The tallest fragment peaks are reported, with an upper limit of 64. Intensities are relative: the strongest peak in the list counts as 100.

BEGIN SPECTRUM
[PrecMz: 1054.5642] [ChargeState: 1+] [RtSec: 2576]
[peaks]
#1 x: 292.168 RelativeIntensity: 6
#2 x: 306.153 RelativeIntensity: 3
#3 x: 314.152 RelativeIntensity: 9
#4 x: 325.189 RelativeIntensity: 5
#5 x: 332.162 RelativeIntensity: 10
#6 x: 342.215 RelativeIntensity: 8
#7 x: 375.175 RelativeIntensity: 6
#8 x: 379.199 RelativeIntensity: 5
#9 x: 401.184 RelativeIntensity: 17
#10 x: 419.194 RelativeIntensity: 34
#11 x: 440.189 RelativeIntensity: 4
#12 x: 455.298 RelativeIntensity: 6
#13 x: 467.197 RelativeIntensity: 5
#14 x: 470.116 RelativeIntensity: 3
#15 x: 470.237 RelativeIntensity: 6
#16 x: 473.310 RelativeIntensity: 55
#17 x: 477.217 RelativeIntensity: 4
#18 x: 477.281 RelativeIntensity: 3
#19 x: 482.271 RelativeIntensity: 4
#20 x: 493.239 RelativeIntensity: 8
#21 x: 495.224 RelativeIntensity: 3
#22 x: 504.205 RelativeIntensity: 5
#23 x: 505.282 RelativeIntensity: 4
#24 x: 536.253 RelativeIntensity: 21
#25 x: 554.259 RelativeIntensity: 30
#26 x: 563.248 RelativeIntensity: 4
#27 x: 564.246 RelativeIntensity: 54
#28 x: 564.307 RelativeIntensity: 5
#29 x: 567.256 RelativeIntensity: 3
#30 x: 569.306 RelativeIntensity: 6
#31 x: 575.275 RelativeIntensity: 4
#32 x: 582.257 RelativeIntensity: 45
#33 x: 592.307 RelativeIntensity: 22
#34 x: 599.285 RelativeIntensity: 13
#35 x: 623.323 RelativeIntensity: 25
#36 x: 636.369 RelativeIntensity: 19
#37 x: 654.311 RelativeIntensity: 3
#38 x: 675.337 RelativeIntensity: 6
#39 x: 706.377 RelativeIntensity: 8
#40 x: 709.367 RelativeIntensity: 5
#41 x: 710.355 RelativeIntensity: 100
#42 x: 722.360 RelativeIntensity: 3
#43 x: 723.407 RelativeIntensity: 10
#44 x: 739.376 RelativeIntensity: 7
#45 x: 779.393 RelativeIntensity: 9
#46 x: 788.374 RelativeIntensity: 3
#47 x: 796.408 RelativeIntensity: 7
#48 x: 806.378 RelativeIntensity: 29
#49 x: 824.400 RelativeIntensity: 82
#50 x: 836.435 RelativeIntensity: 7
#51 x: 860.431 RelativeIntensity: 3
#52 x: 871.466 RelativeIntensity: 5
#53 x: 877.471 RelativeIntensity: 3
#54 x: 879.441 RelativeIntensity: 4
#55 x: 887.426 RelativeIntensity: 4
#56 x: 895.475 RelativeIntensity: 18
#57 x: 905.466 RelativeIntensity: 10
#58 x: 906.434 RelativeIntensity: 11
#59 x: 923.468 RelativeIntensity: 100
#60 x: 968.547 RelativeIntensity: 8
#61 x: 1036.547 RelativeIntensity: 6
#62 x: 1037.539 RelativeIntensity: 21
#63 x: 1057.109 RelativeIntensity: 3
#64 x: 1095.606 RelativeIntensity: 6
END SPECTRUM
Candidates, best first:
1. SPFSYKNVL (confidence 99%)
Elemental formula: C50H75N11O14; Precursor error: +7.0 ppm; Cleavages seen: 6 of 8; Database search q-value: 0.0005; Protein match: Integrin beta-1 (ITGB1, P05556); Residues: 215-223; Taxon: Homo sapiens
Annotation: int. YK = 292.168, b3+ = 332.162, int. KNV = 342.215, int. SYK = 379.199, b4-H2O+ = 401.184, b4+ = 419.194, y4-H2O+ = 455.298, y4+ = 473.310, int. SYKN = 493.239, int. PFSY = 495.224, int. YKNV = 505.282, a5+ = 554.259, b5-H2O+ = 564.246, b5+ = 582.257, int. PFSYK = 623.323, y5+ = 636.369, y6-NH3+ = 706.377, b6+ = 710.355, y6+ = 723.407, a7+ = 796.408, b7+ = 824.400, a8+ = 895.475, b8-NH3+ = 906.434, b8+ = 923.468, p-H2O+ = 1036.547, p-NH3+ = 1037.539

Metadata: The biological source of the sample is Homo sapiens. Experimental condition: material: pancreatic islets; clinical group: non-diabetic donor; treatment: none (untreated); extract: HLA class I-bound peptides (W6/32 immunoprecipitation). Digestion: none; peptides measured without protease treatment. Source instrument: timsTOF SCP.